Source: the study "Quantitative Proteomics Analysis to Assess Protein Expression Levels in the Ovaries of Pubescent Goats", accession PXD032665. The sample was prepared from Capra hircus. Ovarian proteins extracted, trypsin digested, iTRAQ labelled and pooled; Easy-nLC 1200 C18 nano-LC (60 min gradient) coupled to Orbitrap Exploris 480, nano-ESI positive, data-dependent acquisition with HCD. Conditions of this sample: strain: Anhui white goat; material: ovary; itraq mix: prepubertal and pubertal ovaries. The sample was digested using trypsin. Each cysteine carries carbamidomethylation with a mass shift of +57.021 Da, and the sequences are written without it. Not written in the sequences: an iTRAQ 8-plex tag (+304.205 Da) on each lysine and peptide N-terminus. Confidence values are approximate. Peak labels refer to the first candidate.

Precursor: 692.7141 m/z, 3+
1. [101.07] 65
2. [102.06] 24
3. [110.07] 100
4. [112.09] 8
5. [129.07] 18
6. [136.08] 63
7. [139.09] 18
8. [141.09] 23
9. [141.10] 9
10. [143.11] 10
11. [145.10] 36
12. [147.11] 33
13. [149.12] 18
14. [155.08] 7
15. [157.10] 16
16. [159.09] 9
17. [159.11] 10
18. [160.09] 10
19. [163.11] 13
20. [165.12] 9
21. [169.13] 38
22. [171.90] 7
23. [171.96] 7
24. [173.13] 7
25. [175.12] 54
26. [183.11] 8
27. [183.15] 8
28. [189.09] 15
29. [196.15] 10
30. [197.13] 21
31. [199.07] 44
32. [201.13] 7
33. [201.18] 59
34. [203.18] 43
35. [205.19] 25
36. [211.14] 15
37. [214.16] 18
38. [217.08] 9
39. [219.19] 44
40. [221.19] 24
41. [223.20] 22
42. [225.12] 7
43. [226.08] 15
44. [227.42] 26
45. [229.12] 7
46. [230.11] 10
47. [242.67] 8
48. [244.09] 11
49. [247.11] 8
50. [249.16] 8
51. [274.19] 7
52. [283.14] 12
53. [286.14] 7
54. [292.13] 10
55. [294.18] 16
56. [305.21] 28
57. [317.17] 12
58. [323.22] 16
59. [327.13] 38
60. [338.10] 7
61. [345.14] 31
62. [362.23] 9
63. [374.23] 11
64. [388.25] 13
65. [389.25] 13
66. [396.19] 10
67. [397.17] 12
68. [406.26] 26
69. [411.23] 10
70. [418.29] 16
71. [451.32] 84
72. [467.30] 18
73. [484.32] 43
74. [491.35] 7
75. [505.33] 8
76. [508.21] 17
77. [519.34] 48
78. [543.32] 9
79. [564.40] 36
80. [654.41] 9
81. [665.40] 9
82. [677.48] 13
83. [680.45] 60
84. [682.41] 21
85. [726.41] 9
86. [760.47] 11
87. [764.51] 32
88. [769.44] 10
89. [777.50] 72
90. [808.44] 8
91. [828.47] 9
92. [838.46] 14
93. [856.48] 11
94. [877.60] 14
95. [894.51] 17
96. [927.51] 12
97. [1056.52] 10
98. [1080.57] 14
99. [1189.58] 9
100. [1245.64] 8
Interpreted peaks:
175.12 y1
274.19 y2
484.32 y4
242.67 y4(2+)
680.45 y6
777.50 y7
389.25 y7(2+)
406.26 b1
519.34 b2
682.41 b3
769.44 b4
856.48 b5
927.51 b6
467.30 y4-NH3
760.47 y7-NH3
838.46 b5-H2O
491.35 a2
654.41 a3
294.18 internal PPV
102.06 imm(E)
112.09 imm(R-NH3)
136.08 imm(Y)
305.21 intact tag
Proposed sequence: TLYSSAENEPPVPLVR (confident, 99%)
Modifications: only the fixed ones; Formula: C86[13C]7H150N23[15N]O29; Theoretical neutral mass: 2075.1206 Da; Precursor mass error: -0.0 ppm; Bond coverage: 11 of 15; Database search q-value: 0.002; Protein's organism: Capra hircus; Observed mass: 2075.120 Da; Stretches of unproven order: E7-E9, P11-V12, P13-L14